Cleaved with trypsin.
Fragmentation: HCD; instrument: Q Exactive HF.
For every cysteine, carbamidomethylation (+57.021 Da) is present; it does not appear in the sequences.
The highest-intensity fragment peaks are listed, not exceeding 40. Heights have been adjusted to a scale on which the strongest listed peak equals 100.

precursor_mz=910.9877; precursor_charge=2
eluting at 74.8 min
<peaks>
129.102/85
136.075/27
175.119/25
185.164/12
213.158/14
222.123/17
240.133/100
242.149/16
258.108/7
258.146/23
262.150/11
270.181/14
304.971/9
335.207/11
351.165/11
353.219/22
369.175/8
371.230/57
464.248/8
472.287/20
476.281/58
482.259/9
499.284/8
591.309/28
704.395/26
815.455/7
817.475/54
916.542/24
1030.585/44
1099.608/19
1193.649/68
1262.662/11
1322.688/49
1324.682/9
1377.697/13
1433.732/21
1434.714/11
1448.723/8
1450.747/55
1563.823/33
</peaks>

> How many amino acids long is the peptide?
The peptide is 15 residues long.

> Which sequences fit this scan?
EKIQEYNVLLDTLSR
Confidence: 99%

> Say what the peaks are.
{"imm Y": 136.08, "y1": 175.12, "internal VL-CO": 185.16, "internal VL": 213.16, "b2-H2O": 240.13, "internal IQ": 242.15, "internal QE": 258.11, "b2": 258.15, "y2": 262.15, "b3-H2O": 353.22, "b3": 371.23, "y4": 476.28, "b4-NH3": 482.26, "b4": 499.28, "y5": 591.31, "y6": 704.40, "y7": 817.48, "y8": 916.54, "y9": 1030.59, "y10": 1193.65, "y11": 1322.69, "y12-NH3": 1433.73, "y12": 1450.75, "y13": 1563.82}

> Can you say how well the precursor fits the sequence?
The expected m/z is 910.9913, making the error -3.9 ppm.

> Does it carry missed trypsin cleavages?
1 in total, after K2.

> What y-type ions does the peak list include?
y1, y2, y4, y5, y6, y7, y8, y9, y10, y11, y12 and y13.